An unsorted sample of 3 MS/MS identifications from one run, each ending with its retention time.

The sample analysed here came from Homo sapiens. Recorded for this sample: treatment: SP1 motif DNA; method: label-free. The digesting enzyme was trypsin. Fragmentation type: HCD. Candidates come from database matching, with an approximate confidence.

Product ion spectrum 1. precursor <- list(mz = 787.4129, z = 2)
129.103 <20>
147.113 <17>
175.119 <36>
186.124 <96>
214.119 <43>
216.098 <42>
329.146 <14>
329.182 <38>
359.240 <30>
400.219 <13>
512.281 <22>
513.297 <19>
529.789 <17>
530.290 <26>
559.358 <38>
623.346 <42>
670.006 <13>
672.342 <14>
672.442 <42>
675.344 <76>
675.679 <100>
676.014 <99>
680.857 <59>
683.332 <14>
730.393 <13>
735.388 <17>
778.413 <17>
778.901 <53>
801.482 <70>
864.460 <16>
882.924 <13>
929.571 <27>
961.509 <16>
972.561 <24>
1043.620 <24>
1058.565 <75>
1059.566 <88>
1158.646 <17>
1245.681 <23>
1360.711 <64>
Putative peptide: NVDSN[Deamidated]NKELSIAIR [95%]
Annotated peaks: y(1)+ 175.119; a(2)+ 186.124; b(2)+ 214.119; b(3)+ 329.146; y(3)+ 359.240; y(5)+ 559.358; y(11)++ 623.346; y(12)-NH3++ 672.342; y(6)+ 672.442; y(12)++ 680.857; y(13)++ 730.393; precursor-H2O++ 778.413; precursor-NH3++ 778.901; y(7)+ 801.482; y(8)+ 929.571; y(9)+ 1043.620; y(10)+ 1158.646; y(11)+ 1245.681; y(12)+ 1360.711
Retention time: 52.4 min

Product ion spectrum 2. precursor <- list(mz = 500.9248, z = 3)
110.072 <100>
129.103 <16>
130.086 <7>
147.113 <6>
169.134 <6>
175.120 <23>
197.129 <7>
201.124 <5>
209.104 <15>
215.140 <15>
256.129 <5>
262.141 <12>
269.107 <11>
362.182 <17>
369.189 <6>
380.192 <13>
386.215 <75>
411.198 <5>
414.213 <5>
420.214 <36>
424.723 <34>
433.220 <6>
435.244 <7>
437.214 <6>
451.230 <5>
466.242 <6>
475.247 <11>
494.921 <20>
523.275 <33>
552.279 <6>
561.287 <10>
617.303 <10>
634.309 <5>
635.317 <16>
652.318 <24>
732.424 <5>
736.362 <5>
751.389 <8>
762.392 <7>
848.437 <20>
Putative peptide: ELHATTPVEHPNR [99%]
Annotated peaks: H immonium 110.072; internal-PV-CO 169.134; y(1)+ 175.120; internal-PV 197.129; internal-HA 209.104; a(2)+ 215.140; y(4)++ 262.141; b(3)-H2O+ 362.182; y(3)-NH3+ 369.189; b(3)+ 380.192; y(3)+ 386.215; internal-HATT 411.198; y(11)+++ 420.214; y(7)++ 424.723; b(4)-H2O+ 433.220; b(4)+ 451.230; y(8)-H2O++ 466.242; y(8)++ 475.247; precursor-H2O+++ 494.921; y(4)+ 523.275; b(5)+ 552.279; y(10)++ 561.287; y(5)-H2O+ 634.309; b(6)-H2O+ 635.317; y(5)+ 652.318; y(6)+ 751.389; y(7)+ 848.437
Retention time: 19.6 min

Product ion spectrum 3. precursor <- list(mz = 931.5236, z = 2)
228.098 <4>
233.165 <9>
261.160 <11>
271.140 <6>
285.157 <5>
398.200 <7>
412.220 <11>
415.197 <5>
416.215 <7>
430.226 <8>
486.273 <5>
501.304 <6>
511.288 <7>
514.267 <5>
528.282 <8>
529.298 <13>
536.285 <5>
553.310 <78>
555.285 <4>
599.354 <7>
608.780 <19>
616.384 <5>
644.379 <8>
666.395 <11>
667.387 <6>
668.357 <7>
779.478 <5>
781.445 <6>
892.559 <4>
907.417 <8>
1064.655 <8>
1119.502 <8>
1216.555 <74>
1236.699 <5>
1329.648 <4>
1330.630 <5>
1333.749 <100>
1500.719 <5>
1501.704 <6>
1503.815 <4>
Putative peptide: AVTSGLPGDTALLLPPSPR [99%]
Annotated peaks: b(5)-H2O+ 398.200; b(5)+ 416.215; a(6)+ 501.304; b(6)-H2O+ 511.288; b(6)+ 529.298; y(5)-NH3+ 536.285; y(5)+ 553.310; y(6)+ 666.395; y(7)+ 779.478; y(8)+ 892.559; y(10)+ 1064.655; y(12)+ 1236.699; y(13)+ 1333.749
Retention time: 96.4 min